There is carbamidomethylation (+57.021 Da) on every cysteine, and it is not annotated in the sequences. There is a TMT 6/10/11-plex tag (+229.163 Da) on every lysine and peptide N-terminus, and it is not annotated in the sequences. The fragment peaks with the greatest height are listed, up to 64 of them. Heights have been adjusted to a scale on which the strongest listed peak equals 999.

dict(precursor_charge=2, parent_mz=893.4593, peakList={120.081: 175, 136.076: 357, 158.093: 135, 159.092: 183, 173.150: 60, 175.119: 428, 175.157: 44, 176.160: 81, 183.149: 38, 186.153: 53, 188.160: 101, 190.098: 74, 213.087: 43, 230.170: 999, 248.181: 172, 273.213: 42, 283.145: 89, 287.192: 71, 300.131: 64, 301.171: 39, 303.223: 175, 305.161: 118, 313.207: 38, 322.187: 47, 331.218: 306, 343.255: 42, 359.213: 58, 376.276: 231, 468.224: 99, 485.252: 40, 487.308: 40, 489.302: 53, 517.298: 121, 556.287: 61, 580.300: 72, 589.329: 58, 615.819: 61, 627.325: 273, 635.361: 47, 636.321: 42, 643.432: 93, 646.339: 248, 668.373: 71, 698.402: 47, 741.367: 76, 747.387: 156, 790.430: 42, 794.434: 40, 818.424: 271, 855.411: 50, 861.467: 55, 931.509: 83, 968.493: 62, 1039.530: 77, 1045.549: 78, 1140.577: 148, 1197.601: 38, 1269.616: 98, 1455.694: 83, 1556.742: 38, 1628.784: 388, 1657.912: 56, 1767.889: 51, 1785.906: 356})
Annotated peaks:
mz,ion
175.119,y1 +R
322.187,y2 +F
485.252,y3 +Y
556.287,y4 +A
627.325,y5 +A
741.367,y6 +N
855.411,y7 +N
968.493,y8 +I
1039.530,y9 +A
1140.577,y10 +T
1269.616,y11 +E
1455.694,y12 +W
331.218,b1 +T
517.298,b2 +W
646.339,b3 +E
747.387,b4 +T
818.424,b5 +A
931.509,b6 +I
1045.549,b7 +N
158.093,y1-NH3
305.161,y2-NH3
468.224,y3-NH3
303.223,a1
489.302,a2
790.430,a5
1785.906,prec
300.131,int(NNA)
120.081,imm(F)
136.076,imm(Y)
159.092,imm(W)
230.170,tag ion
Plausible peptides:
#1 TWETAINNAAYFR, 99%
Molecular formula: C79[13C]4H121N20[15N]O23
Calculated monoisotopic mass: 1784.9049 Da
Precursor mass error: -0.5 ppm
Backbone bonds with an ion: 12 of 12
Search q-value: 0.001

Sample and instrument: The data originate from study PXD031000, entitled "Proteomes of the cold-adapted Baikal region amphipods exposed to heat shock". Sample conditions: organism: Eulimnogammarus cyaneus; material: whole body; mixed conditions: heat shock (24.6 °C, 24 h), control 6 °C before and after exposition, pooled reference. Proteolysis: trypsin. The mass spectrometer was Q Exactive. Fragments with a clear isotope pattern were recalculated as singly charged ions.